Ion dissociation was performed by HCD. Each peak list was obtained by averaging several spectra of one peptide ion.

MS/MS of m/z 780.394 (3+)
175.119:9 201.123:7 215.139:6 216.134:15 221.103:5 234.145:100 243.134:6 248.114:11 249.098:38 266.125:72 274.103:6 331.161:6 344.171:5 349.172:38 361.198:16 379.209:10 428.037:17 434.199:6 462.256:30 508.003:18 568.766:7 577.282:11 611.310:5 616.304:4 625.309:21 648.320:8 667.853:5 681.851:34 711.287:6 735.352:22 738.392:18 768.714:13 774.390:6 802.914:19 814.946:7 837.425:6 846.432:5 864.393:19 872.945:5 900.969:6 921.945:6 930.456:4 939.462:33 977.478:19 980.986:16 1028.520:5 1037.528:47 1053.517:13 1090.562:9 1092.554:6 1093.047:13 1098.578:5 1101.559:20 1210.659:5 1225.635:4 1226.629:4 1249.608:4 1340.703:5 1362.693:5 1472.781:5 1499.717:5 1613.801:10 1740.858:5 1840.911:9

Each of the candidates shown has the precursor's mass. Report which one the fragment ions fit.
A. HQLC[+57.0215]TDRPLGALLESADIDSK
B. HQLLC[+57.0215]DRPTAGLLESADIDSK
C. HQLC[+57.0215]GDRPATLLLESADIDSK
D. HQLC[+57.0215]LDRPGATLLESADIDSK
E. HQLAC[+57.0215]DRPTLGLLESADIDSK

Answer C: HQLC[+57.0215]GDRPATLLLESADIDSK. How many b and y ions match? 24 for A, 23 for B, 29 for C, 24 for D and 23 for E.

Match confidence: 99%
Assigned peaks: {"234.145": "y2", "349.172": "y3", "462.256": "y4", "577.282": "y5", "648.320": "y6", "735.352": "y7", "864.393": "y8", "977.478": "y9", "1090.562": "y10", "1472.781": "y14", "814.946": "y15 2+", "900.969": "y17 2+", "980.986": "y18 2+", "1037.528": "y19 2+", "1101.559": "y20 2+", "266.125": "b2", "379.209": "b3", "711.287": "b6", "434.199": "b7 2+", "568.766": "b10 2+", "1249.608": "b11", "625.309": "b11 2+", "1362.693": "b12", "681.851": "b12 2+", "738.392": "b13 2+", "802.914": "b14 2+", "846.432": "b15 2+", "939.462": "b17 2+", "1053.517": "b19 2+", "216.134": "y2-H2O", "331.161": "y3-H2O", "1028.520": "y19-H2O 2+", "1092.554": "y20-H2O 2+", "1093.047": "y20-NH3 2+", "248.114": "b2-H2O", "249.098": "b2-NH3", "361.198": "b3-H2O", "616.304": "b11-H2O 2+", "837.425": "b15-H2O 2+", "872.945": "b16-H2O 2+", "930.456": "b17-H2O 2+", "774.390": "p-H2O 3+", "215.139": "int. TL", "243.134": "int. LE", "274.103": "int. SAD"}